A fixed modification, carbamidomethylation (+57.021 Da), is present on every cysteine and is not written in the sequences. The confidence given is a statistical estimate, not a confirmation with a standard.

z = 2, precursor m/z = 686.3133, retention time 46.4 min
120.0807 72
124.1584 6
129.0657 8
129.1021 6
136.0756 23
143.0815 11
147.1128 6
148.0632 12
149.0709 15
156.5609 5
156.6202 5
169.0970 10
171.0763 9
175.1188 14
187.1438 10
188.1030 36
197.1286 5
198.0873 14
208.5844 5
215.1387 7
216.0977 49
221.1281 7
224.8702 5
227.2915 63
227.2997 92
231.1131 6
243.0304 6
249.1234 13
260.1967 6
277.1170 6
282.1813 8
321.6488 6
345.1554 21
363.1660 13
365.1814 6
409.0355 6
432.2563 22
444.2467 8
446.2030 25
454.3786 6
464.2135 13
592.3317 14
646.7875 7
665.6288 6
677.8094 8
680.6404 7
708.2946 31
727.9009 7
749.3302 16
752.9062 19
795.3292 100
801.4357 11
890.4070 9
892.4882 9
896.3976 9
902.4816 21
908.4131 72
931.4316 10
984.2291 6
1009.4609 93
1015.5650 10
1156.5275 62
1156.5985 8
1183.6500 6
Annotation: no ion series assigned
Peptide: unassigned
Measured neutral mass: 1370.612 Da

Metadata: Derived from Homo sapiens. The peptides result from digestion with trypsin. Instrument: Orbitrap Exploris 480; fragmentation: HCD.